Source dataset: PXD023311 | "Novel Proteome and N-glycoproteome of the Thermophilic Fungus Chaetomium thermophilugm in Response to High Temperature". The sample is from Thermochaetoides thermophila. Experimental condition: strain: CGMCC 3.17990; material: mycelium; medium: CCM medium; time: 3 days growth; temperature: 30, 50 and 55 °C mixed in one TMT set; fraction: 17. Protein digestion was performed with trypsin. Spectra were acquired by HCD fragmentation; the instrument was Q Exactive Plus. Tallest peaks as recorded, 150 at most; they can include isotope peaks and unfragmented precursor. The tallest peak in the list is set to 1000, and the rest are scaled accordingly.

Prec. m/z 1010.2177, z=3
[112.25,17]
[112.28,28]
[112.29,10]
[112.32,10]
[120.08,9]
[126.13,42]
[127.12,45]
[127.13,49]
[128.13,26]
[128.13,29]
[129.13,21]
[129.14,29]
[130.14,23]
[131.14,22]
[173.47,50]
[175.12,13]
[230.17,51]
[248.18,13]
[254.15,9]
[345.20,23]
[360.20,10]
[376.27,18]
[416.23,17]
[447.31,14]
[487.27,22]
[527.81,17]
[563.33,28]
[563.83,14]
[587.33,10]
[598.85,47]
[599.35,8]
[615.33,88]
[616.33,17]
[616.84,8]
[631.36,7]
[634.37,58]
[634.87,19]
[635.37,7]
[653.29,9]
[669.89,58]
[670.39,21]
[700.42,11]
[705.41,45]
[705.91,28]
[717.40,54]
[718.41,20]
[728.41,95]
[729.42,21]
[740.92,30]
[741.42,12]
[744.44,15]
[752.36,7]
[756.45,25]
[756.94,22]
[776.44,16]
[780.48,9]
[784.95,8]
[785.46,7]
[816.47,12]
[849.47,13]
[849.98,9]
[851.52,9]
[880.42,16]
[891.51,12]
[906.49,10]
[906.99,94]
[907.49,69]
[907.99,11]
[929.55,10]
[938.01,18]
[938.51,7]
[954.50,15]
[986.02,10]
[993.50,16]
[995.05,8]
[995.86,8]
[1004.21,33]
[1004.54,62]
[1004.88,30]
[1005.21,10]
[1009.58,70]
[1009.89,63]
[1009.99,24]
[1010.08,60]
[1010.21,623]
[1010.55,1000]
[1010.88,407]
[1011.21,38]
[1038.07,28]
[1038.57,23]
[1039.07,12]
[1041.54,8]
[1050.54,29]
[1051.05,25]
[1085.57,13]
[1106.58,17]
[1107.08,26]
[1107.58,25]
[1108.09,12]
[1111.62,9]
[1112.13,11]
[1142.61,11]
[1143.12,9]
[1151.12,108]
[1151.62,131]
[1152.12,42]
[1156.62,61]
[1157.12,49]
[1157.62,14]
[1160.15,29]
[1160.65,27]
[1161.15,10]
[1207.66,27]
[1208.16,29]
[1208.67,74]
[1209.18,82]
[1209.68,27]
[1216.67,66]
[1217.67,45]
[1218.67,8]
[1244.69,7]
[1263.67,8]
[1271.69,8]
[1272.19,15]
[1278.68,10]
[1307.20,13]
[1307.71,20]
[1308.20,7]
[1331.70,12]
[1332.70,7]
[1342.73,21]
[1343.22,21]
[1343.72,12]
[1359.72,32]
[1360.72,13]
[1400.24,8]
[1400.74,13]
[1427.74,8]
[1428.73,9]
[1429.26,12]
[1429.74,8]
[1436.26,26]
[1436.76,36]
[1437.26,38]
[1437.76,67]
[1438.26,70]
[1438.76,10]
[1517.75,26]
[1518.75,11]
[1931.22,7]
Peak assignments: 1010.55 (precursor 3+ M+1), 1010.21 (precursor 3+), 1010.88 (precursor 3+ M+2), 1151.62 (y20 2+ M+1), 1151.12 (y20 2+), 728.41 (b5), 906.99 (b13 2+), 615.33 (b4), 1209.18 (y21 2+ M+3), 1208.67 (y21 2+ M+2), 907.49 (b13 2+ M+1), 1216.67 (y12), 1004.54 (precursor-H2O 3+ M+1), 1156.62 (b18 2+), 717.40 (y7), 230.17 (intact tag), 127.13 (reporter ion), 1157.12 (b18 2+ M+1), 127.12 (reporter ion), 1217.67 (y12 M+1), 1152.12 (y20 2+ M+2), 126.13 (reporter ion), 1011.21 (precursor 3+ M+3), 1004.21 (precursor-H2O 3+), 1004.88 (precursor-H2O 3+ M+2), 128.13 (reporter ion), 129.14 (reporter ion), 1050.54 (b16 2+), 1208.16 (y21 2+ M+1), 1038.07 (y18 2+), 1207.66 (y21 2+), 1107.08 (b17 2+), 1517.75 (y15), 128.13 (reporter ion), 1051.05 (b16 2+ M+1), 1107.58 (b17 2+ M+1), 756.45 (b10 2+), 1038.57 (y18 2+ M+1), 345.20 (b1), 130.14 (reporter ion), 131.14 (reporter ion), 487.27 (b3), 756.94 (b10 2+ M+1), 129.13 (reporter ion), 1343.22 (y24 2+ M+1), 1342.73 (y24 2+), 729.42 (b5 M+1), 718.41 (y7 M+1), 1307.71 (y23 2+ M+1), 938.01 (y16 2+), 416.23 (b2), 616.33 (b4 M+1), 776.44 (b11-NH3 2+), 1272.19 (y22 2+ M+1), 954.50 (b7), 1157.62 (b18 2+ M+2), 175.12 (y1), 1307.20 (y23 2+), 849.47 (b12 2+), 1331.70 (y13), 1039.07 (y18 2+ M+2), 816.47 (y8), 1108.09 (b17 2+ M+2), 1343.72 (y24 2+ M+2), 1518.75 (y15 M+1), 1142.61 (y11-NH3), 700.42 (a5), 907.99 (b13 2+ M+2), 587.33 (a4), 360.20 (y4), 1278.68 (b20 2+), 1005.21 (precursor-H2O 3+ M+3), 929.55 (y9), 986.02 (b15 2+), 849.98 (b12 2+ M+1), 120.08 (immonium F), 1271.69 (y22 2+), 1218.67 (y12 M+2), 1041.54 (b8), 784.95 (b11 2+), 938.51 (y16 2+ M+1), 1332.70 (y13 M+1), 785.46 (b11 2+ M+1)
Candidate sequences:
1. [TMT6plex]-DAAQIPESLK[TMT6plex]GEN[Deamidated]GTEIVPFLAGGR (near certain, 99%)
Modified residues: a TMT 6/10/11-plex tag on the N-terminus, a TMT 6/10/11-plex tag on K10 and deamidation on N13
Elemental formula: C128[13C]8H220N32[15N]2O43
Theoretical neutral mass: 3027.6283 Da
Mass error: +1.0 ppm
Bonds covered: 19 of 24
Source protein: dihydroorotase (CTHT_0063400, G0SED9)
Residues whose order the peaks leave open: P6-E7, G14-T15, P19-F20, A22-G24